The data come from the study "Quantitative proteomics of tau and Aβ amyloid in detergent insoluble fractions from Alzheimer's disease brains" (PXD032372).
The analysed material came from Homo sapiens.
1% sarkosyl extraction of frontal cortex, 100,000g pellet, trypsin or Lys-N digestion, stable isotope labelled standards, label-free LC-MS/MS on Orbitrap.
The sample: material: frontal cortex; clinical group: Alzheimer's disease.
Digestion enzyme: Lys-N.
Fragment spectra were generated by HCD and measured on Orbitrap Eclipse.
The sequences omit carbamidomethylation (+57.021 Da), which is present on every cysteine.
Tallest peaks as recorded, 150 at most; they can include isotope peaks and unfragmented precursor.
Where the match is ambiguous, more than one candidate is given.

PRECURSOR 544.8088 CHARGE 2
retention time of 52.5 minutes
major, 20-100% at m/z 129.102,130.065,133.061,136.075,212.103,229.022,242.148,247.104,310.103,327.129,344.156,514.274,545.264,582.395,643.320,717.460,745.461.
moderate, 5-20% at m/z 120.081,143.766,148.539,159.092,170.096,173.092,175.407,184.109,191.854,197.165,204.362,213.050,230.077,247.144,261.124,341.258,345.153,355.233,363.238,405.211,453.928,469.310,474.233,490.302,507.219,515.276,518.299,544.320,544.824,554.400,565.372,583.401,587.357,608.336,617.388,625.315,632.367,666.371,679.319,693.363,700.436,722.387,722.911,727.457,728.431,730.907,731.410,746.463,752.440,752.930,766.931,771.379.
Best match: KVLQLYPNN - 0.99
Molecular formula: C50H81N13O14 | Matched intensity: 42% | Backbone bonds with an ion: 6 of 8 | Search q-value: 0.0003 | Protein: Peptidyl-prolyl cis-trans isomerase FKBP4 (FKBP4, Q02790) | Residues: 378-386
Annotation:
y1: 133.061
immonium Y: 136.075
y2-NH3: 230.077
y2: 247.104
y3-NH3: 327.129
b3: 341.258
y3: 344.156
internal-LQL: 355.233
internal-QLY: 405.211
b4: 469.310
y4: 507.219
internal-LQLY: 518.299
a5: 554.400
b5-NH3: 565.372
b5: 582.395
b5 isotope: 583.401
a6: 717.460
b6-H2O: 727.457
b6-NH3: 728.431
b6: 745.461
b6 isotope: 746.463